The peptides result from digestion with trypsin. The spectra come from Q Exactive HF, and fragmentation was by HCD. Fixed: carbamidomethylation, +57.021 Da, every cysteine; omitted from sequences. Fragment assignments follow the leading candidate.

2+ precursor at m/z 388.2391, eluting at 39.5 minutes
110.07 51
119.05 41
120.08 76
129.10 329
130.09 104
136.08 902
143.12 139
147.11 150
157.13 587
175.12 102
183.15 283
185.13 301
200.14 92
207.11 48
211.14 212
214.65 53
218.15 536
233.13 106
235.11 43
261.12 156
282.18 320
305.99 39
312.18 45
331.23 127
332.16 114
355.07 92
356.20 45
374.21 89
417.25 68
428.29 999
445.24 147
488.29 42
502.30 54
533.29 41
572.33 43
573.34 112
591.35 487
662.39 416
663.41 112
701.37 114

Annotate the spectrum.
147.11 y1 +K
218.15 y2 +A
331.23 y3 +I
428.29 y4 +P
214.65 y4++
591.35 y5 +Y
662.39 y6 +A
185.13 b2 +LA
445.24 b4 +YP
129.10 y1-H2O
130.09 y1-NH3
200.14 y2-H2O
157.13 a2
417.25 a4
183.15 internal PI-CO
207.11 internal AY-CO
211.14 internal PI
233.13 internal YP-CO
235.11 internal AY
261.12 internal YP
282.18 internal PIA
332.16 internal AYP
374.21 internal YPI
136.08 Imm-Y

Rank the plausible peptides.
LAYPIAK
Estimated confidence: near certain, 99%
Runners-up: none

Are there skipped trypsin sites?
Zero missed sites.